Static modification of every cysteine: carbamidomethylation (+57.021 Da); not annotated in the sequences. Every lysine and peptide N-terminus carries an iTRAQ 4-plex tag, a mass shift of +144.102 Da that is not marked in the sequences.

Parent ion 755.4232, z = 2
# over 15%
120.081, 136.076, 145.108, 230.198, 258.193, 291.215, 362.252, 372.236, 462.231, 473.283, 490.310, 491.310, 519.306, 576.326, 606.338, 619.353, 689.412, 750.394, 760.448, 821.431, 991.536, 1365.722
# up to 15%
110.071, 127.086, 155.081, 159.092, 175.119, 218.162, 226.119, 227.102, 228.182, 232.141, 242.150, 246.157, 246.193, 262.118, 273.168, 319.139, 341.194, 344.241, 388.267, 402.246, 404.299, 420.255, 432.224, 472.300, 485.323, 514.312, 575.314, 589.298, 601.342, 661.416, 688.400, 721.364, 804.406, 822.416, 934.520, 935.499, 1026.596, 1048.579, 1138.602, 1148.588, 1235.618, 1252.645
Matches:
#1 LNFGLAMEQAK	0.99
Modified residues: only the fixed ones | Chemical formula: C62[13C]6H112N16[15N]2O18S | Theoretical neutral mass: 1508.8265 Da | Error: +3.6 ppm | Bonds covered: 10 of 10 | Taxon: Mus musculus
Explained peaks: 291.215 = y1, 362.252 = y2, 490.310 = y3, 619.353 = y4, 750.394 = y5, 821.431 = y6, 934.520 = y7, 991.536 = y8, 1138.602 = y9, 1252.645 = y10, 258.193 = b1, 372.236 = b2, 519.306 = b3, 576.326 = b4, 689.412 = b5, 760.448 = b6, 1148.588 = b9, 472.300 = y3-H2O, 473.283 = y3-NH3, 601.342 = y4-H2O, 804.406 = y6-NH3, 1235.618 = y10-NH3, 230.198 = a1, 344.241 = a2, 491.310 = a3, 661.416 = a5, 242.150 = int. GLA, 262.118 = int. NF, 319.139 = int. NFG, 432.224 = int. NFGL, 120.081 = imm. F, 145.108 = intact tag

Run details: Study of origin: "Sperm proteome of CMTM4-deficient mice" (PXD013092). Species: Mus musculus. The sample: material: sperm; itraq mix: Cmtm4 knockout and wild type. Peptides were generated by digestion with trypsin. Acquired on Q Exactive.